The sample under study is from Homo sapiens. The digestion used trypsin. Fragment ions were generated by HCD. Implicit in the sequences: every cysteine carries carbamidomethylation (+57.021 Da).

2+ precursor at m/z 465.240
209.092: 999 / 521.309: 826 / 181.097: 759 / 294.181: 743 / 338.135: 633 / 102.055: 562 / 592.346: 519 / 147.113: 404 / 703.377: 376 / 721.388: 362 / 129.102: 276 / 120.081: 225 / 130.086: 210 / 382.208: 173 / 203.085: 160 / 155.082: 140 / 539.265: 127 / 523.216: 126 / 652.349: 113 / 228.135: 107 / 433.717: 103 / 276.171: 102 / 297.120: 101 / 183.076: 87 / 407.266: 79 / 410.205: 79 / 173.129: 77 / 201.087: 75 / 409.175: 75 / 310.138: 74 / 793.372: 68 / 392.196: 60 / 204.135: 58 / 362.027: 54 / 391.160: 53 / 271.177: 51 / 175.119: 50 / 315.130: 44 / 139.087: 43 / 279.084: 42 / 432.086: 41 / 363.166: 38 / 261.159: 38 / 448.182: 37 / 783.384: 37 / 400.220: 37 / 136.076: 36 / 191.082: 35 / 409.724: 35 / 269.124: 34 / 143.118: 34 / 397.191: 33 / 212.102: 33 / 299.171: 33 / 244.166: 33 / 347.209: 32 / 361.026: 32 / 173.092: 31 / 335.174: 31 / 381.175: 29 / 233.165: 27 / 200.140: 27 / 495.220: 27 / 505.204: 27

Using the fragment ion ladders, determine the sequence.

With m/z 465.240 and charge 2+, the precursor has a neutral mass of 928.465 Da.

y series, C-terminal residue first, counted from water plus a proton (19.018):
y1 147.113: +128.095 = K
y2 294.181: +147.068 = F
y3 407.266: +113.085 = L/I
y(n) 521.309: +114.043 = a gap consistent with N, or G + G
y(n) 592.346: +71.037 = A
y(n) 721.388: +129.042 = E
Remainder from the last y ion to MH+: 208.08 = a gap that could be A + H

b ladder, read from the N-terminal end, beginning with a proton (1.007):
b2 209.092: +208.085 = a gap that could be A + H
b3 338.135: +129.043 = E
b4 409.175: +71.040 = A
b(n) 523.216: +114.041 = a gap consistent with N, or G + G
Remainder from the last b ion to MH+ minus water: 388.25 = an unread stretch

Result: [208.085 Da]EA[114.041 Da]LFK, incomplete where a mass is shown. L stands for leucine or isoleucine, which have the same mass.

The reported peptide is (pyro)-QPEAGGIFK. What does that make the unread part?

The gap of 208.085 is (pyro)-QP, calculated 208.085.
The gap of 114.041 is GG, calculated 114.043.
Total: 928.465 Da calculated, 928.465 Da from the precursor.

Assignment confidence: 99%
Peak annotations: b2 (209.092), y5 (521.309), a2 (181.097), y2 (294.181), b3 (338.135), imm E (102.055), y6 (592.346), y1 (147.113), y7-H2O (703.377), y7 (721.388), y1-H2O (129.102), imm F (120.081), y1-NH3 (130.086), b6 (523.216), int. GGI (228.135), y2-H2O (276.171), int. EA-H2O (183.076), y3 (407.266), int. EA (201.087), b4 (409.175), a3 (310.138), b4-H2O (391.160), int. EAGG (315.130), y5^2+ (261.159), b5-H2O (448.182), b2-H2O (191.082), y8^2+ (409.724), int. AGGI (299.171), int. EA-CO (173.092), a4 (381.175), a6 (495.220), b6-H2O (505.204)